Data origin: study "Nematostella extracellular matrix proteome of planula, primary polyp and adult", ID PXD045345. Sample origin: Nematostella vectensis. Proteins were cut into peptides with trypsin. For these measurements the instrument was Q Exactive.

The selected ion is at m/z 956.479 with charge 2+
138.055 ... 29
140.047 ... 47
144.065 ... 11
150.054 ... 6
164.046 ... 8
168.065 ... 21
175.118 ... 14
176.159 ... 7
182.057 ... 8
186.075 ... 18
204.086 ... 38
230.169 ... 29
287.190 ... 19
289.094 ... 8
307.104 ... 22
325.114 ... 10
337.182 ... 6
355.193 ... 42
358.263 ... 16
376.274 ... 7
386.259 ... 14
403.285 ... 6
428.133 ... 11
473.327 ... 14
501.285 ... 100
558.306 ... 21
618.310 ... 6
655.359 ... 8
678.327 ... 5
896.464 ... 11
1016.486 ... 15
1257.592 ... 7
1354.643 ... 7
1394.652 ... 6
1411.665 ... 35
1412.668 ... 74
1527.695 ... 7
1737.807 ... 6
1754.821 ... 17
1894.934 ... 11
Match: [TMT6plex]-GVDGPPGSP[Oxidation]GPQGFNGAR
P(correct): 35%
Measured neutral mass: 1910.943 Da
Identified fragments: 175.118 is y1; 230.169 is whole tag; 287.190 is b1; 358.263 is a2; 386.259 is b2; 501.285 is b3; 558.306 is b4; 655.359 is b5; 896.464 is b8; 1016.486 is y10; 1257.592 is y13; 1354.643 is y14; 1411.665 is y15